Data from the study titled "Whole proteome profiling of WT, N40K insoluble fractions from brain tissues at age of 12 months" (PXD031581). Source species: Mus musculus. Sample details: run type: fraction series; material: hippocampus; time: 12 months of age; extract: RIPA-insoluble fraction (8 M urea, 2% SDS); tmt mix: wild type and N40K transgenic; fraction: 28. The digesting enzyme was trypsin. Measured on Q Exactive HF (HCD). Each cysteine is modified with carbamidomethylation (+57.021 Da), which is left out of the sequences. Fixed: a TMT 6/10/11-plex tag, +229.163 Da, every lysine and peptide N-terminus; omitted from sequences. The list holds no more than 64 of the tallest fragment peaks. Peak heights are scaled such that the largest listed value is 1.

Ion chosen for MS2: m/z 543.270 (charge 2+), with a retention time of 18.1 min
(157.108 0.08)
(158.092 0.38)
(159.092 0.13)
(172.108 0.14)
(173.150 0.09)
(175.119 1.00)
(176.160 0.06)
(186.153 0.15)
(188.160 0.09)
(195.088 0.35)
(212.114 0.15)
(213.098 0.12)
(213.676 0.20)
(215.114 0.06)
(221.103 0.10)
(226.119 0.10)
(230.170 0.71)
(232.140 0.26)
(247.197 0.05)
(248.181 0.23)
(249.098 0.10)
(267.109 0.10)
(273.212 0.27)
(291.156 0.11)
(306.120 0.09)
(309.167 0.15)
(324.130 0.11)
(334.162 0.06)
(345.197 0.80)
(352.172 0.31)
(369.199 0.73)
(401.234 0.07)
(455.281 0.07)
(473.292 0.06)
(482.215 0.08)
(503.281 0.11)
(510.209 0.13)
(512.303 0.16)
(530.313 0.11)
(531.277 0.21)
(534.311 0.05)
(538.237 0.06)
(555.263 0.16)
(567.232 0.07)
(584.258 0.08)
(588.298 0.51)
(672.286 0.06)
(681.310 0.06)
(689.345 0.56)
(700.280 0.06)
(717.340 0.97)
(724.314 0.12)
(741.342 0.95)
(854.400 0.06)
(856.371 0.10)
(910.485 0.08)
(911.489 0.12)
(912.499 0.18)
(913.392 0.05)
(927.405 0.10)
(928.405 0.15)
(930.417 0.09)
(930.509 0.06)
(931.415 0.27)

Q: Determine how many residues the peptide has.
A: A total of 7 residues.

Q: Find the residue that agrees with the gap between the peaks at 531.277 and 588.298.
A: Between the peaks lies a gap of 57.021, matching glycine (G), for which the residue mass is 57.021.

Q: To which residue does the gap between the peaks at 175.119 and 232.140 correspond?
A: The separation is 57.021, consistent with glycine (G) at residue mass 57.021.

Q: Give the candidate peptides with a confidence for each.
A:
1. DWGEHGR, 99%

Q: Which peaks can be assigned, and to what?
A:
ion	m/z
y_1-H2O	157.11
y_1-NH3	158.09
imm(W)	159.09
y_1	175.12
internal HG	195.09
y_2-NH3	215.11
intact tag	230.17
y_2	232.14
internal EH-H2O	249.10
internal EH	267.11
internal GEH-H2O	306.12
internal GEH	324.13
b_1	345.20
y_3-NH3	352.17
y_3	369.20
a_2	503.28
internal WGEH	510.21
b_2	531.28
y_5-NH3	538.24
y_5	555.26
b_3	588.30
a_4	689.35
b_4	717.34
y_6-NH3	724.31
y_6	741.34
b_5	854.40

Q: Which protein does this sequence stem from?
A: Scaffold attachment factor B1 (Safb, D3YXK2), residues 841 to 847.